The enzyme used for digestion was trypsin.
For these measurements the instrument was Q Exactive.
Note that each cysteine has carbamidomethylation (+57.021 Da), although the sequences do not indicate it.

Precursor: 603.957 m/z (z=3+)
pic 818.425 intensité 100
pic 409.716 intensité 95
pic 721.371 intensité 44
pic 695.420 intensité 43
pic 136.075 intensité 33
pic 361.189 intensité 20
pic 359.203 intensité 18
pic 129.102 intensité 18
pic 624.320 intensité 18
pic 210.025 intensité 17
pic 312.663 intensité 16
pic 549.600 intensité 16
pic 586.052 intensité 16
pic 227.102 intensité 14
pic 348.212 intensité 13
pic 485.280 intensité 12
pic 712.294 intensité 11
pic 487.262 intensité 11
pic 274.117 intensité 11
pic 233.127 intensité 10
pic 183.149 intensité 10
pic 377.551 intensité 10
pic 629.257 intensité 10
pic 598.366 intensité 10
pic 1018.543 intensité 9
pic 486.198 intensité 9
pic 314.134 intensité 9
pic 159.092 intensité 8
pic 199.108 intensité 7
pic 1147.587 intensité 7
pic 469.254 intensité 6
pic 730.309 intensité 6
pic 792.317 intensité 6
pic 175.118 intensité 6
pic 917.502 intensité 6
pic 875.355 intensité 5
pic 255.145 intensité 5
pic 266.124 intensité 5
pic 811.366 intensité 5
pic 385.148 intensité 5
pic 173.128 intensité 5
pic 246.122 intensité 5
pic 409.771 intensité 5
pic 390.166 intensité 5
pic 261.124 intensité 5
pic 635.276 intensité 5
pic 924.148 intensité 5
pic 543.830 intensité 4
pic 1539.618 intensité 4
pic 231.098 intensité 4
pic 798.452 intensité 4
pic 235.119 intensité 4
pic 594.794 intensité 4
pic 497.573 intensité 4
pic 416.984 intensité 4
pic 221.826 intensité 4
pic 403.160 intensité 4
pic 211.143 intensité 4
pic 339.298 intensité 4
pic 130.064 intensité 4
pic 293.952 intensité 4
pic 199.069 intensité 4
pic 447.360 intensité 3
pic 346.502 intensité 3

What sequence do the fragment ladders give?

The precursor at m/z 603.957, charge 3+, has a neutral mass of 1808.849 Da.

y series, C-terminal residue first, counted from water plus a proton (19.018):
y1 175.118: +156.100 = R
y3 359.203: +184.085 = perhaps P + S (order unknown)
y4 487.262: +128.059 = Q
y5 624.320: +137.058 = H
y6 721.371: +97.051 = P
y7 818.425: +97.054 = P
y8 917.502: +99.077 = V
y9 1018.543: +101.041 = T
y10 1147.587: +129.044 = E
Intact peptide (MH+) less the final y ion: 662.27 = an unresolved gap

Start at 1.007 (a proton) and follow the b series from the N-terminus:
b2 261.124: +260.117 = perhaps L/I + M(+15.99), or P + Y (order unknown)
b3 390.166: +129.042 = E
b(n) 792.317: +402.151 = an unresolved gap

Between the cleavages of b 390.166 and y 1147.587, by the precursor mass: 273.11 = perhaps C(+57.02) + L/I, or S + W (order unknown)

Combined: {260.117}E{273.11}ETVPPHQ{184.085}R. These steps give only the mass of each gap.

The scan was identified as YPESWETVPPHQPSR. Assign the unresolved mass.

- YP: calculated 260.116, observed 260.117
- SW: calculated 273.111, observed 273.11
- PS: calculated 184.085, observed 184.085
Peptide mass: 1808.848 Da (calculated).

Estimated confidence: near certain, 99%
What each peak is:
175.12 → y1
359.20 → y3
487.26 → y4
624.32 → y5
312.66 → y5^2+
721.37 → y6
361.19 → y6^2+
818.43 → y7
409.72 → y7^2+
917.50 → y8
1018.54 → y9
1147.59 → y10
549.60 → y14^3+
261.12 → b2
390.17 → b3
792.32 → b6
469.25 → y4-H2O
875.36 → b7-H2O
233.13 → a2
199.11 → int(PE-CO)
227.10 → int(PE)
231.10 → int(ET)
235.12 → int(PH)
246.12 → int(SW-CO)
266.12 → int(HQ)
274.12 → int(SW)
314.13 → int(PES)
385.15 → int(ESW-H2O)
403.16 → int(ESW)
629.26 → int(PESWE)
136.08 → imm(Y)
159.09 → imm(W)